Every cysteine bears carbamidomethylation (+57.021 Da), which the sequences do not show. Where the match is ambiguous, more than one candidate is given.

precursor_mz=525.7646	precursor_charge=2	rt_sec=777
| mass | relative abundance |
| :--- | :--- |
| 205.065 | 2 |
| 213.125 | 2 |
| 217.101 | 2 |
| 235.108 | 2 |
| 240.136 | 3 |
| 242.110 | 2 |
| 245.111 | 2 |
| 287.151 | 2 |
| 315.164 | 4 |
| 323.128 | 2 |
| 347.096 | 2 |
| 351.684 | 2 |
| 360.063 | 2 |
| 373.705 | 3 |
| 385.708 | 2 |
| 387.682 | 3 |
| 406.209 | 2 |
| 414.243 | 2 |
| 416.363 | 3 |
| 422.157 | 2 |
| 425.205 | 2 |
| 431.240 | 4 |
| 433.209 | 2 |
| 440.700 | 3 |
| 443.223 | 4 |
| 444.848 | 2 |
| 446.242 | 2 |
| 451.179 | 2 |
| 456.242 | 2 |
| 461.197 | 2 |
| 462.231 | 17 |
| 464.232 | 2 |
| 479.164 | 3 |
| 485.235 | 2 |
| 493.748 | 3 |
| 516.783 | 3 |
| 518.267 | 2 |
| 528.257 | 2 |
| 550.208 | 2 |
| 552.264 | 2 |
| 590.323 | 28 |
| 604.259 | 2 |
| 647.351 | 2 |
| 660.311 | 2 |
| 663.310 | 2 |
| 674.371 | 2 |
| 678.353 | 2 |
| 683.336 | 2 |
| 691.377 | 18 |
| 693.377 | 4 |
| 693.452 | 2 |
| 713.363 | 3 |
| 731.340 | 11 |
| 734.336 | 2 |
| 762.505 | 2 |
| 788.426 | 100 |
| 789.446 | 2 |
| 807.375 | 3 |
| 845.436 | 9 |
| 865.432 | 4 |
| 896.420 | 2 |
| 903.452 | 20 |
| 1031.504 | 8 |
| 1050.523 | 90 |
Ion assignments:
- 462.23: y4
- 590.32: y5 +K
- 691.38: y6 +T
- 788.43: y7 +P
- 903.45: y8 +D
- 461.20: b4
- 287.15: y5-NH3^2
- 385.71: y7-H2O^2
- 443.22: y8-H2O^2
- 235.11: a2
- 433.21: a4
- 1050.52: parent
- 315.16: int(KGE)
Leading candidate: FDPTKGETR [0.99]
Modifications: none
Elemental formula: C45H71N13O16
Monoisotopic mass: 1049.5142 Da
Explained intensity: 67%
Bonds covered: 5 of 8
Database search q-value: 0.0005
Species: Caulobacter vibrioides

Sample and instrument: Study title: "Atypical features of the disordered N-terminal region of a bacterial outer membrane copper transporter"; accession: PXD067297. Taxonomy: Caulobacter vibrioides NA1000. Sample details: strain: NA1000; medium: PYE. Peptides were produced with trypsin as the protease. The mass spectrometer used for acquisition was timsTOF Pro.